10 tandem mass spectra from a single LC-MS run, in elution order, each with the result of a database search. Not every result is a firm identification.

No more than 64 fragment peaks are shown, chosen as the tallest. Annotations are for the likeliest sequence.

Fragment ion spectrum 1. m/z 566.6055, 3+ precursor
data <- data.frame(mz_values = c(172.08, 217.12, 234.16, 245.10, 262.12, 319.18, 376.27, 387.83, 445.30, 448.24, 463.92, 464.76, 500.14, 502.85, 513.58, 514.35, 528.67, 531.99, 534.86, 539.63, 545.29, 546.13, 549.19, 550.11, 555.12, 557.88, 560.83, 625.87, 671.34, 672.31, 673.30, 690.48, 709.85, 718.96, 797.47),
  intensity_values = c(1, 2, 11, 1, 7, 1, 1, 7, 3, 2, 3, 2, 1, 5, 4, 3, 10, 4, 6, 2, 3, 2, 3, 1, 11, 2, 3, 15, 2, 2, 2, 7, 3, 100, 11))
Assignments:
ion	m/z
y4^2	387.83
y5^2	445.30
y6^2	502.85
y8^2	625.87
y9^2	690.48
y10^2	718.96
y11^3	528.67
b2	262.12
b4	448.24
y10-H2O^2	709.85
b5-H2O	545.29
a2	234.16
precursor-H2O^3	560.83
Sequence: NFGEDMDDERLK(tmt) - very strong
Formula: C68[13C]4H113N18[15N]O26S; Order not shown by the fragments: D5-M6, E9-K12

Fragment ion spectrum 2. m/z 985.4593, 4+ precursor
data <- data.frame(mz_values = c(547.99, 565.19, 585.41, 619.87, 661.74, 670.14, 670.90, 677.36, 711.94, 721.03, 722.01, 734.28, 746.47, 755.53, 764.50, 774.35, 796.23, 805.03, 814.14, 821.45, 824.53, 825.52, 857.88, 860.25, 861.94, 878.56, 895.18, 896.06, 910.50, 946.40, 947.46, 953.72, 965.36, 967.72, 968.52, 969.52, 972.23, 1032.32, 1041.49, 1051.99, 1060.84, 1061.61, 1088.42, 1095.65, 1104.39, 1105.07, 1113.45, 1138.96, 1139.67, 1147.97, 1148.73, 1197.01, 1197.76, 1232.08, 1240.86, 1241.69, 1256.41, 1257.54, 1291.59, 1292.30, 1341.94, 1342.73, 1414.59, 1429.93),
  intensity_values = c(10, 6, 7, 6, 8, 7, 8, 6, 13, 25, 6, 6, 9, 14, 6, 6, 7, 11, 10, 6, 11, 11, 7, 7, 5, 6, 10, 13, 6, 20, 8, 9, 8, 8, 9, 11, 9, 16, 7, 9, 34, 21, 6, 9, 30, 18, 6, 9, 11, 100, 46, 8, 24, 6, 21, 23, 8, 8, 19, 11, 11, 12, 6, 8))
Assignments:
ion	m/z
y7	824.53
y9	968.52
y19^2	946.40
y21^2	1032.32
y22^2	1060.84
y23^2	1104.39
y24^2	1147.97
y26^2	1240.86
y28^2	1341.94
b4	677.36
b5	734.28
b6	821.45
b7	878.56
b8	965.36
b11	1256.41
y27^2 or b26-H2O^2	1291.59
Sequence: (tmt)-AC(cam)TN(deam)GSGSM(ox)GSTTSVSSGTATAATHAAADLGSPSLQHSR picked at isotope +1 - weak

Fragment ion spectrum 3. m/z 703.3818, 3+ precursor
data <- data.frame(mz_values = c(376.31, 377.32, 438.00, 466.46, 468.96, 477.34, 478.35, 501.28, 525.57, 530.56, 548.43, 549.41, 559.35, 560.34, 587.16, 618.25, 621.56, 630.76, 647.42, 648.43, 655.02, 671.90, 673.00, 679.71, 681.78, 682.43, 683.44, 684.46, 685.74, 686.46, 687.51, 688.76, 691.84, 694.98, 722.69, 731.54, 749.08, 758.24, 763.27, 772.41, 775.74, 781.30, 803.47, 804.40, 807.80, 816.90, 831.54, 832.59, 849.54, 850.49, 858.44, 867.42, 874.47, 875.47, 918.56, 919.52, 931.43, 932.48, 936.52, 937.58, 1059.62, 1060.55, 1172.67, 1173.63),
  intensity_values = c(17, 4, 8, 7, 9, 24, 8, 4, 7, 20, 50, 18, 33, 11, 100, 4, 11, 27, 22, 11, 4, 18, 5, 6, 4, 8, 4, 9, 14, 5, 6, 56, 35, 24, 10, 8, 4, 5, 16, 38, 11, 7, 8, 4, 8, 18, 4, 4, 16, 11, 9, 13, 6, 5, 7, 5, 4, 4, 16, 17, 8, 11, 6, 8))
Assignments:
ion	m/z
y1	376.31
y2	477.34
y3	548.43
y4	647.42
y6	849.54
y7	936.52
y7^2	468.96
y8^2	525.57
y13^2	775.74
b3	559.35
b5	803.47
b6	874.47
b7	931.43
b8	1059.62
b8^2	530.56
b9	1172.67
b9^2	587.16
b10^2	630.76
b12^2	731.54
b14^2	816.90
b15^2	867.42
y7-H2O	918.56
b10-H2O^2	621.56
y1 M+1	377.32
y2 M+1	478.35
y3 M+1	549.41
b3 M+1	560.34
y4 M+1	648.43
b5 M+1	804.40
y6 M+1	850.49
Sequence: (tmt)-SLEPM(ox)AGQLSN(deam)SVATK(tmt) - strong
Formula: C84[13C]8H156N20[15N]2O31S; Order not shown by the fragments: S1-E3, P4-M5, N11-S12

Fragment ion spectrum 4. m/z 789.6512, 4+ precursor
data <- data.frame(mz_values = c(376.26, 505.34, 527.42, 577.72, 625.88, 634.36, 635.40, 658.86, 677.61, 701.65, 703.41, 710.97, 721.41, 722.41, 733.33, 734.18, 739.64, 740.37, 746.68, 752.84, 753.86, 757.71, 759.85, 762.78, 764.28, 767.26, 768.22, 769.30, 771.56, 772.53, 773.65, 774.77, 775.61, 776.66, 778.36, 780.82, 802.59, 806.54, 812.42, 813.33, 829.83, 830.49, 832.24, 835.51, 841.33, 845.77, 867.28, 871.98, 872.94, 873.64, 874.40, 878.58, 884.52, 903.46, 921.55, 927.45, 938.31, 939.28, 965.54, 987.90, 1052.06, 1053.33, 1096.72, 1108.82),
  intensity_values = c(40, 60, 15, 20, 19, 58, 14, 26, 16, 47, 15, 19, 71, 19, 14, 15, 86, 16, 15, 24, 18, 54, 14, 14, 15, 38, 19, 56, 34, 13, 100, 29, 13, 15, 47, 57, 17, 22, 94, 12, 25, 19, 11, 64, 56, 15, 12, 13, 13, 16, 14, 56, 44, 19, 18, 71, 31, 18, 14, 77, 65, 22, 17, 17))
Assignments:
ion	m/z
y1	376.26
y2	505.34
y3	634.36
y4	721.41
y7	1053.33
y7^2	527.42
b12^2	773.65
b13^2	829.83
b14^2	873.64
b15^2	938.31
b16^2	987.90
b17^2	1052.06
b22^3	884.52
y4-H2O	703.41
y3 M+1	635.40
y4 M+1	722.41
Sequence: (tmt)-AAAVPVEFQEHHLSEVQ(deam)NM(ox)ASEEK(tmt) - very weak or (tmt)-AAAVPVEFQ(deam)EHHLSEVQNM(ox)ASEEK(tmt) - very weak or (tmt)-AAAVPVEFQEHHLSEVQN(deam)M(ox)ASEEK(tmt) - very weak
Same sequence; the site is what is uncertain.

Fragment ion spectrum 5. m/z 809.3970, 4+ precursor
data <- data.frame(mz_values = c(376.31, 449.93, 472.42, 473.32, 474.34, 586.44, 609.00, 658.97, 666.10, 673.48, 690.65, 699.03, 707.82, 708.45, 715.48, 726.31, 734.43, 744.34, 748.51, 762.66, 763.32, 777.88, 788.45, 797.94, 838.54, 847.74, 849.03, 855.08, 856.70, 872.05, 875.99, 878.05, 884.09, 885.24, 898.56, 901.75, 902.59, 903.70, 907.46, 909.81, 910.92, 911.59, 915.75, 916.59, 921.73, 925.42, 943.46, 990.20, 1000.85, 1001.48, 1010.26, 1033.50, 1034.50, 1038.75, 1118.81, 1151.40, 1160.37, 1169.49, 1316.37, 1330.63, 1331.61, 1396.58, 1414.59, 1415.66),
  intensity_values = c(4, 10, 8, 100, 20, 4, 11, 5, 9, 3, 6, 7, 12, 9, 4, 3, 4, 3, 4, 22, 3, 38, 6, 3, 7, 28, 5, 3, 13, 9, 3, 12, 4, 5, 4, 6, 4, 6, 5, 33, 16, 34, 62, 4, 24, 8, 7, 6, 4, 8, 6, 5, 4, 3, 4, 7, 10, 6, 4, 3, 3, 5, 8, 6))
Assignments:
ion	m/z
y1	376.31
y2	473.32
y3	586.44
y4	673.48
y6	898.56
y6^2	449.93
y9^2	609.00
y12^2	762.66
b7	943.46
b12	1414.59
b15^2	856.70
b7-H2O	925.42
b12-H2O	1396.58
b15-H2O^2	847.74
b13-H3PO4^2 or b12^2	707.82
y2 M+1	474.34
b12 M+1	1415.66
Sequence: (tmt)-TAS(ph)ISSSPSEGTPTVGSYGC(cam)TPQSLPK(tmt) - very weak or (tmt)-TASISSS(ph)PSEGTPTVGSYGC(cam)TPQSLPK(tmt) - very weak or (tmt)-TASIS(ph)SSPSEGTPTVGSYGC(cam)TPQSLPK(tmt) - very weak or (tmt)-TASISS(ph)SPSEGTPTVGSYGC(cam)TPQSLPK(tmt) - very weak
Same sequence; the site is what is uncertain.

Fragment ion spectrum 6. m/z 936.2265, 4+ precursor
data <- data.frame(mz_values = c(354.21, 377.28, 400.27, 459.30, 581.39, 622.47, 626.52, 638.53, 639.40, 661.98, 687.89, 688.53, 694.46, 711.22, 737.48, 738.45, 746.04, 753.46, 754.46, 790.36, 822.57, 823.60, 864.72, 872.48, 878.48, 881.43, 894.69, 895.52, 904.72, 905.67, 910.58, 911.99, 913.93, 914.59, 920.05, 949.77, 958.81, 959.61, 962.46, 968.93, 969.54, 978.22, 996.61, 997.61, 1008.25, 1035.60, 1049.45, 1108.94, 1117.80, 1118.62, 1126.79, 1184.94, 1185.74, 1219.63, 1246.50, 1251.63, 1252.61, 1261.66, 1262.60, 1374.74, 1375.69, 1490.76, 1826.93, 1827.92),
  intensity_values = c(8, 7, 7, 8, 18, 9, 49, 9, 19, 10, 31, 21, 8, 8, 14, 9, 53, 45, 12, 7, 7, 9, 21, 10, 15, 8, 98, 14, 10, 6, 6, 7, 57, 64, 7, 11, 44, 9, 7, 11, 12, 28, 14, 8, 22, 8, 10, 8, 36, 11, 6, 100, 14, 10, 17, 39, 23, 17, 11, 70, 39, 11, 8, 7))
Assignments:
ion	m/z
y3	400.27
y6	753.46
y6^2	377.28
y7	881.43
y8	996.61
y11	1251.63
y11^2	626.52
y12^2	661.98
y14	1490.76
y14^2	746.04
y17^2	894.69
y18^2	958.81
y19^2	1008.25
y22^2	1184.94
b2	459.30
b4	737.48
b9	1261.66
b10	1374.74
b14	1826.93
b21^2	1246.50
y18-H2O^2	949.77
b8-H3PO4	1035.60
b18-H2O^2	1117.80
b4-H3PO4 or y5-NH3	639.40
precursor-H3PO4^4	911.99
y6 M+1	754.46
y8 M+1	997.61
y11 M+1	1252.61
b9 M+1	1262.60
b10 M+1	1375.69
b14 M+1	1827.92
Sequence: (tmt)-QTPT(ph)PPTTQLPQQVQPSLPAAPSADQPQQQPR - very weak or (tmt)-QTPTPPT(ph)TQLPQQVQPSLPAAPSADQPQQQPR - very weak or (tmt)-QTPTPPTT(ph)QLPQQVQPSLPAAPSADQPQQQPR - very weak or (tmt)-QT(ph)PTPPTTQLPQQVQPSLPAAPSADQPQQQPR - very weak
Same sequence; the site is what is uncertain.

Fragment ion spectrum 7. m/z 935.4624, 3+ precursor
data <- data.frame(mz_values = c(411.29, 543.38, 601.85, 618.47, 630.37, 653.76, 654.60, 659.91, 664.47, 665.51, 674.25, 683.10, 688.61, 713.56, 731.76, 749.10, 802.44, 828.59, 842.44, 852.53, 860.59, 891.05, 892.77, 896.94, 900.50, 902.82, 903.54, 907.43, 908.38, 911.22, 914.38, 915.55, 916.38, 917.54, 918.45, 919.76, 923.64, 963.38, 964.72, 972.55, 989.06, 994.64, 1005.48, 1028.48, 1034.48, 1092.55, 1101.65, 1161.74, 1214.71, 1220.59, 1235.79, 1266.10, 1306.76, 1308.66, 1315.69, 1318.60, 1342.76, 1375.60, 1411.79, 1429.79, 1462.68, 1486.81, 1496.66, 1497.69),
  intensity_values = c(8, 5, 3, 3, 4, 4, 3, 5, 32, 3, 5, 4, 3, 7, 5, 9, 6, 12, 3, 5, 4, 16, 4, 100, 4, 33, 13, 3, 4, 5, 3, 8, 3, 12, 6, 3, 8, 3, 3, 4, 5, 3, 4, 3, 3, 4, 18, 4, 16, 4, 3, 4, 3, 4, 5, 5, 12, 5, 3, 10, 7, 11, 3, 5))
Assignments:
ion	m/z
y3	411.29
y6	664.47
y9	1005.48
y10	1092.55
y12	1318.60
y13	1375.60
y14	1462.68
y14^2	731.76
y16^2	852.53
y19^2	989.06
b3	543.38
b5	713.56
b6	828.59
b7	915.55
b8	972.55
b9	1101.65
b10	1214.71
b11	1342.76
b12	1429.79
b13	1486.81
b23^2	1266.10
b24^2	1315.69
y9-H3PO4	907.43
y10-H3PO4	994.64
y12-H3PO4	1220.59
y14-H3PO4^2	683.10
b12-H2O	1411.79
y22-H2O^3 or y22-NH3^3	749.10
precursor-H3PO4^3	902.82
y6 M+1	665.51
b7 M+1	916.38
Sequence: (tmt)-SLLGLDSGELQSGPESSSS(ph)PGVHVR - strong or (tmt)-SLLGLDSGELQSGPESSS(ph)SPGVHVR - very weak
Same sequence; the site is what is uncertain.
Formula: C112[13C]4H192N32[15N]O45P; Order not shown by the fragments: S1-L3, G4-L5, P14-E15, S17-S19, P20-V22

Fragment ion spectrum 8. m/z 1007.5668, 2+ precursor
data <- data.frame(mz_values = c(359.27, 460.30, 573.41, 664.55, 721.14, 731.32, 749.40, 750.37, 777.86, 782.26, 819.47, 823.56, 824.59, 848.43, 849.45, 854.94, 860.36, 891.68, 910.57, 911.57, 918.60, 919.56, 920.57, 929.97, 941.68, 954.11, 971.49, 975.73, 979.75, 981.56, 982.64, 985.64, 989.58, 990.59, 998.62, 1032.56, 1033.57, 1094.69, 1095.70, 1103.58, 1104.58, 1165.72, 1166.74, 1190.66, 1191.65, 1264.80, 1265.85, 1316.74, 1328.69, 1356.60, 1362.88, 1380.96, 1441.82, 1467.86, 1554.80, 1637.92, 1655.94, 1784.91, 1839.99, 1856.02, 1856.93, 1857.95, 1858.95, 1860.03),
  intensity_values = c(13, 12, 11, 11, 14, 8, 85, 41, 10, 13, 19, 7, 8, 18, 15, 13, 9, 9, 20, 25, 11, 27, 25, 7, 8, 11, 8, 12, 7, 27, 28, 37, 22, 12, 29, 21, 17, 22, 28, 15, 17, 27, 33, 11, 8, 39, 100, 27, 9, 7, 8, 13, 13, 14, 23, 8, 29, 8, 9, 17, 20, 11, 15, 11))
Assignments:
ion	m/z
y5	573.41
y7	823.56
y8	910.57
y9	981.56
y10	1094.69
y11	1165.72
y12	1264.80
b5	749.40
b6	848.43
b7	919.56
b8	1032.56
b9	1103.58
b10	1190.66
b11^2	664.55
b12^2	721.14
y13-NH3	1362.88
b5-H2O	731.32
y3 or b1	359.27
b2 or y4	460.30
b5 M+1	750.37
b8 M+1	1033.57
b10 M+1	1191.65
Sequence: (tmt)-ETSSDVALASHILTALR picked at isotope +1 - very strong
Formula: C84[13C]4H150N23[15N]O29; Order not shown by the fragments: E1-D5, L13-R17

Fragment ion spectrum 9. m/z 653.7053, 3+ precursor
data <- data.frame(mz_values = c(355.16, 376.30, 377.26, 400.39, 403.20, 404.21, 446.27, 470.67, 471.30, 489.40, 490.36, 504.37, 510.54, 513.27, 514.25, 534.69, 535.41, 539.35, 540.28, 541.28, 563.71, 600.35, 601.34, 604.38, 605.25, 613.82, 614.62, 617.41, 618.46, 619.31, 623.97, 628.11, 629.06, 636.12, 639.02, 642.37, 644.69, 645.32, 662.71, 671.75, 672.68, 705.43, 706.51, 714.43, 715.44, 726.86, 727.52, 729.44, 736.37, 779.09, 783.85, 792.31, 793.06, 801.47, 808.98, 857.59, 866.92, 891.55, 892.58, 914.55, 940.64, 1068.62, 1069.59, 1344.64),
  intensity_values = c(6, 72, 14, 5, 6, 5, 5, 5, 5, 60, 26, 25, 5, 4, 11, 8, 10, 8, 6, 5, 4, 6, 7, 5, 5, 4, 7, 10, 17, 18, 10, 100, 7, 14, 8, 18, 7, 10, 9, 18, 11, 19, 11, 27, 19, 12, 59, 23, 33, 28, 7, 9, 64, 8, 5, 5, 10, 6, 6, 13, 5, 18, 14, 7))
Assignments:
ion	m/z
y1	376.30
y2	489.40
y3	618.46
y4	705.43
y5	891.55
y5^2	446.27
y6^2	510.54
b2	400.39
b5	714.43
b7	940.64
b8	1068.62
b8^2	534.69
b9^2	628.11
b11^2	736.37
b12^2	792.31
y3-NH3	601.34
b11-H2O^2	726.86
y1 M+1	377.26
y2 M+1	490.36
y4 M+1	706.51
b8 M+1	1069.59
Sequence: (tmt)-GISLNPEQWSQ(deam)LK(tmt) - very strong
Formula: C83[13C]8H145N19[15N]2O26; Order not shown by the fragments: G1-I2, S3-N5, P6-E7

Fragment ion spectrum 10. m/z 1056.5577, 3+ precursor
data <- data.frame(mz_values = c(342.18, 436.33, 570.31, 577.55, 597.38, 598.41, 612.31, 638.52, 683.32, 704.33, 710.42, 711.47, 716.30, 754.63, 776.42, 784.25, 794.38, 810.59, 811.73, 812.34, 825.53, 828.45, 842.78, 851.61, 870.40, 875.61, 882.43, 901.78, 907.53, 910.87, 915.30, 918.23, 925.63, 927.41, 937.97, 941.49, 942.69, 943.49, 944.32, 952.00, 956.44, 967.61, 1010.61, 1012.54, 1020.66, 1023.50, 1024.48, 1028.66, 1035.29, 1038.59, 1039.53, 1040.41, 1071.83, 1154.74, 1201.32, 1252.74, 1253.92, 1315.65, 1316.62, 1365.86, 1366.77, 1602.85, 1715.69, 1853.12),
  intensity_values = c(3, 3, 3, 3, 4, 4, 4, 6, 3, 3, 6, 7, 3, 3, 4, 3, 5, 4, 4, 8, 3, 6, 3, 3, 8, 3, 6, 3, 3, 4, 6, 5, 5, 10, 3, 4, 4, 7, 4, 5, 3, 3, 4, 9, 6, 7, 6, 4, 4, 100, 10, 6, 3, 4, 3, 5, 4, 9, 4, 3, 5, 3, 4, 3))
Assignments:
ion	m/z
y3	638.52
y5	882.43
y8	1315.65
y12	1715.69
y13^2	901.78
b3	570.31
b10	1252.74
b11	1365.86
b16	1853.12
b16^2	927.41
b20^2	1201.32
b5-NH3	794.38
b8-NH3	1023.50
a8	1012.54
b10 M+1	1253.92
y8 M+1	1316.62
Sequence: (tmt)-QLVLQTGALVLSDN(deam)GIC(cam)C(cam)IDEFDK(tmt) - weak or (tmt)-QLVLQTGALVLSDNGIC(cam)C(cam)IDEFDK(tmt) picked at isotope +1 - very weak
Deamidation and a 13C precursor both add about 1 Da.

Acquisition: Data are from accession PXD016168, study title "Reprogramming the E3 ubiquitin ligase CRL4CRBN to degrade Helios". The biological source of the sample is Homo sapiens. Urea lysis, reduction/alkylation, methanol/chloroform precipitation, LysC/trypsin digestion, TMT 11-plex labelling, high-pH reversed-phase fractionation into 24 pooled fractions; nanoLC 190 min gradient on Orbitrap Fusion Lumos. Sample details: run type: fraction series; strain: Jurkat; material: cells; health: T-cell acute lymphoblastic leukemia cell line; time: 4 hours; tmt channels: vehicle (DMSO) x3, ALV1 1 µM, ALV2 1 µM; fraction: 9. Digest: trypsin. Spectra were recorded on Orbitrap Fusion Lumos using CID fragmentation. Fragment tolerance: 0.5 m/z.